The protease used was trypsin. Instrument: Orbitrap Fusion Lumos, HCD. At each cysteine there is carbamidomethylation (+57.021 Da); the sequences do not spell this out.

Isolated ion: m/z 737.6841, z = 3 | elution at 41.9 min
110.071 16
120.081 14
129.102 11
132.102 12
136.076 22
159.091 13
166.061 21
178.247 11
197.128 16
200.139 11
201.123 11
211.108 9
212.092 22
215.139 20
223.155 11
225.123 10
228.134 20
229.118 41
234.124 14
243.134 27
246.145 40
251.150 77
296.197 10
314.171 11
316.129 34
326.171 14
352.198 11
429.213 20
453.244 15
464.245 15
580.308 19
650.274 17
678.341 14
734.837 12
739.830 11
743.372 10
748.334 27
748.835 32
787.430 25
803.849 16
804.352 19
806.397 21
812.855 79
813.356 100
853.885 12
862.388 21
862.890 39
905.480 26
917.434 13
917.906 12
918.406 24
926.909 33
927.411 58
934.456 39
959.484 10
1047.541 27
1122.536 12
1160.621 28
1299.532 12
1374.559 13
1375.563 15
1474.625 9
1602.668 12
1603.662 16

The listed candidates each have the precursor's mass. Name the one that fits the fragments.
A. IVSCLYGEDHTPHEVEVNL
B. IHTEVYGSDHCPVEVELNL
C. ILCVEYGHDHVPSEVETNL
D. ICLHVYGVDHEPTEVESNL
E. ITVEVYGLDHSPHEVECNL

Option B: IHTEVYGSDHCPVEVELNL. Matched b and y fragment ions: 2 for A, 13 for B, 2 for C, 2 for D and 3 for E.

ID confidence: 0.99
Fragment matches: Imm-H 110.071; y1 132.102; Imm-Y 136.076; a2 223.155; y2-H2O 228.134; y2-NH3 229.118; y2 246.145; b2 251.150; internal PVE 326.171; b3 352.198; b5 580.308; b11^2 650.274; y13^2 734.837; b6 743.372; b13^2 748.334; b13^2 M+1 748.835; b14-H2O^2 803.849; b14-H2O^2 M+1 804.352; b14^2 812.855; b14^2 M+1 813.356; b15^2 862.388; b15^2 M+1 862.890; b16-H2O^2 917.906; b16-H2O^2 M+1 918.406; b16^2 926.909; b16^2 M+1 927.411; b11 1299.532
Probably mixed in: WELLQQVDTSTR (2+), giving b2 316.129; b3 429.213; y4 464.245; y6 678.341; y7 806.397; y8 934.456; y9 1047.541; y10 1160.621